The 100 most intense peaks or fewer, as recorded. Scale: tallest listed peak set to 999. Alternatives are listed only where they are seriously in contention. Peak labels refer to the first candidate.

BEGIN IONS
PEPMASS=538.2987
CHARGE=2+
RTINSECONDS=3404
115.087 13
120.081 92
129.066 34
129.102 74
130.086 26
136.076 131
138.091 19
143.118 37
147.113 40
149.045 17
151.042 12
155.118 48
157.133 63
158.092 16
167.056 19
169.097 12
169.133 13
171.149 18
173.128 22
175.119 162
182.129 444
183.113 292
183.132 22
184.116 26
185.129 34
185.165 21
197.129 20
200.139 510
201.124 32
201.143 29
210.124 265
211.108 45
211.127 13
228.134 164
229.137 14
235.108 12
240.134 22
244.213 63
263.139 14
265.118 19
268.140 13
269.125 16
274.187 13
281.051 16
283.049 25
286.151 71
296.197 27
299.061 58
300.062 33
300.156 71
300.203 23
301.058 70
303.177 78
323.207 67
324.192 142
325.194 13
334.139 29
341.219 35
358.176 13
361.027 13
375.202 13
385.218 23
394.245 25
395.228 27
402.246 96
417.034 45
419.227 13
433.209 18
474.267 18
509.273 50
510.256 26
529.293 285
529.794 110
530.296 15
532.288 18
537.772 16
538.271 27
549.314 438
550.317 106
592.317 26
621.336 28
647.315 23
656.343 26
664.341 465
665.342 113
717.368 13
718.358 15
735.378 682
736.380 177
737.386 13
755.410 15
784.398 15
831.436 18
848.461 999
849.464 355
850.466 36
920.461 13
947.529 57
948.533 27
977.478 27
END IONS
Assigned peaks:
ion	m/z
y1	175.12
y2	303.18
y3	402.25
y4	549.31
y5	664.34
y6	735.38
y7	848.46
y8	947.53
y8++	474.27
b2	228.13
b3	341.22
y1-NH3	158.09
y2-NH3	286.15
y3-NH3	385.22
y4-NH3	532.29
y5-NH3	647.32
y6-H2O	717.37
y6-NH3	718.36
y7-NH3	831.44
b2-H2O	210.12
b2-NH3	211.11
b3-H2O	323.21
b3-NH3	324.19
b4-H2O	394.25
b4-NH3	395.23
b5-H2O	509.27
b5-NH3	510.26
b6-H2O	656.34
b7-H2O	755.41
a2	200.14
prec-H2O++	529.29
int LA-CO	157.13
int LA	185.13
int LAD	300.16
int ADF	334.14
int FVQ	375.20
int ADFV	433.21
imm. F	120.08
a2 isotope	201.14
b2-H2O isotope	211.13
b2 isotope	229.14
b3-NH3 isotope	325.19
prec-H2O++ isotope	529.79
prec-H2O++ 2nd isotope	530.30
y4 isotope	550.32
y5 isotope	665.34
y6 isotope	736.38
y6 2nd isotope	737.39
y7 isotope	849.46
y7 2nd isotope	850.47
y8 isotope	948.53
Candidate: QVLADFVQR [99%]
Modifications: none | Molecular formula: C48H78N14O14 | Theoretical neutral mass: 1074.5822 Da | Intensity explained: 75% | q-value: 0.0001 | Protein: Proteasome subunit beta (EHI_078710, C4M4F3) | Position in protein: 54-62 | Neutral mass: 1074.583 Da | Residues the ladder does not order: none

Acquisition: The specimen is from Entamoeba histolytica HM-1:IMSS. Experimental condition: strain: HM-1:IMSS; material: trophozoites; genotype: HA-EhRacM overexpression; treatment: DSP crosslinking; medium: BIS medium; extract: anti-HA co-immunoprecipitation eluate. Digestion was done with trypsin. Measured on Orbitrap Fusion Lumos.